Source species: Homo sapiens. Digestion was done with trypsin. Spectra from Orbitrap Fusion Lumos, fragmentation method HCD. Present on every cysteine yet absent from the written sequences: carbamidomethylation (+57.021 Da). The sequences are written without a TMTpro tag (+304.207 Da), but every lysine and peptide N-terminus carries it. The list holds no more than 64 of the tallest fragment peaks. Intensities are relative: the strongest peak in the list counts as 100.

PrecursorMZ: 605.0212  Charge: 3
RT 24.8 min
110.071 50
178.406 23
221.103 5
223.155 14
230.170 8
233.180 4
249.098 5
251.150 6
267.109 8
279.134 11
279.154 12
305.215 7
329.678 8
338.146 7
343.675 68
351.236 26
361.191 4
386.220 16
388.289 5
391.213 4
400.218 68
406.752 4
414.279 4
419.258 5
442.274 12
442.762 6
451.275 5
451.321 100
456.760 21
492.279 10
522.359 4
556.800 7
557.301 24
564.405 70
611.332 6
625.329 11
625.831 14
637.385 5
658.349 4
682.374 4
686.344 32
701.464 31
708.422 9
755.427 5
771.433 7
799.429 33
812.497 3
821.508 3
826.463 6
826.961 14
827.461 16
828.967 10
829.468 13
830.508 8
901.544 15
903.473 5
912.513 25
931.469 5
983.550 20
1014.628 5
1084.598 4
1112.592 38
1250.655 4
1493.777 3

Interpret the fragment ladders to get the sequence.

At charge 3+, a precursor m/z of 605.0212 gives a neutral mass of 1812.042 Da.

y-ion ladder, read starting at the C-terminus, from H2O plus a proton (19.018):
y1 451.321: +432.303 = K(+304.21)
y2 564.405: +113.084 = L/I
y3 701.464: +137.059 = H
y4 830.508: +129.044 = E
y5 901.544: +71.036 = A
y6 1014.628: +113.084 = L/I
Remainder from the last y ion to MH+: 798.42 = a gap that this step does not resolve

b series read N-terminus first; origin at a proton (1.007):
b1 442.274: +441.267 = H with the terminal +304.21
b2 557.301: +115.027 = D
b3 686.344: +129.043 = E
b4 799.429: +113.085 = L/I
b5 912.513: +113.084 = L/I
b6 983.550: +71.037 = A
b7 1112.592: +129.042 = E
Interval from the last b ion to the full peptide (MH+ less H2O): 682.45 = a gap that this step does not resolve

Calculated mass 1812.039 Da; matched peptide HDELLAEHIK. These steps cannot tell L from I.

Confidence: 0.99
Peak annotations:
451.321 → y1
564.405 → y2
343.675 → b3²⁺
400.218 → b4²⁺
110.071 → immonium H
1112.592 → b7
799.429 → b4
686.344 → b3
701.464 → y3
351.236 → y3²⁺
912.513 → b5
557.301 → b2
456.760 → b5²⁺
983.550 → b6
901.544 → y5
625.831 → b8²⁺ isotope
223.155 → int(HI-CO)
279.154 → b2²⁺
442.274 → b1
625.329 → b8²⁺
492.279 → b6²⁺
830.508 → y4
267.109 → int(EH)
556.800 → b7²⁺
305.215 → cleaved tag
338.146 → int(AEH)
771.433 → a4
251.150 → int(HI)
442.762 → y5-NH3²⁺
451.275 → y5²⁺
249.098 → int(EH-H2O)
1014.628 → y6
1084.598 → a7
406.752 → y4-H2O²⁺
391.213 → b4-H2O²⁺
414.279 → a1
658.349 → a3
812.497 → y4-H2O